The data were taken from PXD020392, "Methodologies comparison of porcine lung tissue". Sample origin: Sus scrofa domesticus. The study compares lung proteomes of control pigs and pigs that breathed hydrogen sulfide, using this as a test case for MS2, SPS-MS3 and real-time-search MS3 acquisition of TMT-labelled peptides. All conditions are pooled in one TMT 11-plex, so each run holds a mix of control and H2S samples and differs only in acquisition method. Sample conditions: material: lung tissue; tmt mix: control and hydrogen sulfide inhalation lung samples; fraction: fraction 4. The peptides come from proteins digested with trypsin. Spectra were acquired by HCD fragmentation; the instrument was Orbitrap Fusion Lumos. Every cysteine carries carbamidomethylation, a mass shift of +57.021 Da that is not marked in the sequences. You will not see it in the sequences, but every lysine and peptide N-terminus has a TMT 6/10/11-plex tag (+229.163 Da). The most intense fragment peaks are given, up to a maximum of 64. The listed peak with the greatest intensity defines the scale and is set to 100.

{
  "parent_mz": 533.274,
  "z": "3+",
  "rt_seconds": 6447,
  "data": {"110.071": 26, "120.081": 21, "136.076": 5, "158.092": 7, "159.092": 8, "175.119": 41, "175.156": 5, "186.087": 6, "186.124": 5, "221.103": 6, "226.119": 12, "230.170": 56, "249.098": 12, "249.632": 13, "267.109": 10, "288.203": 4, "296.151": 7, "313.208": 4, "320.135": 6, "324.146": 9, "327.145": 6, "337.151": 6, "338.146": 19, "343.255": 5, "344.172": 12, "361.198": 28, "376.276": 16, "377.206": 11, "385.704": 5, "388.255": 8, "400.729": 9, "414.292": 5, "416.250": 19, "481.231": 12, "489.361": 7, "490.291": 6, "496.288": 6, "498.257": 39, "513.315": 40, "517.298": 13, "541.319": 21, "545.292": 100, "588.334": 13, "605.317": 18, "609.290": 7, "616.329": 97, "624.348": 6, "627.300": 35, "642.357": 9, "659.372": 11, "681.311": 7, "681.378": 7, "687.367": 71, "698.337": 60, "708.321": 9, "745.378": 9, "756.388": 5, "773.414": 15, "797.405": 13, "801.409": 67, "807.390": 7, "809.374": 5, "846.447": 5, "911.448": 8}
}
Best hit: WEAANVAEHWR, confident
Chemical formula: C70[13C]4H105N20[15N]O19
Calculated mass: 1596.8000 Da
Backbone bonds with an ion: 10 of 10
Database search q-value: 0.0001
Protein: MHC class I antigen (SLA-2, A0A7R8RJY0)
Taxon: Sus scrofa
Measured neutral mass: 1596.800 Da
Order taken from the database: none
Peak annotations:
110.071  immonium H
158.092  y1-NH3
159.092  immonium W
175.119  y1
186.087  internal AN
230.170  whole tag
249.098  internal EH-H2O
249.632  y3++
267.109  internal EH
296.151  internal HW-CO
320.135  internal AEH-H2O
324.146  internal HW
338.146  internal AEH
344.172  y2-NH3
361.198  y2
388.255  a1
416.250  b1
481.231  y3-NH3
498.257  y3
517.298  a2
545.292  b2
588.334  a3
609.290  y4-H2O
616.329  b3
627.300  y4
659.372  a4
681.311  y5-NH3
687.367  b4
698.337  y5
773.414  a5
797.405  y6
801.409  b5
911.448  y7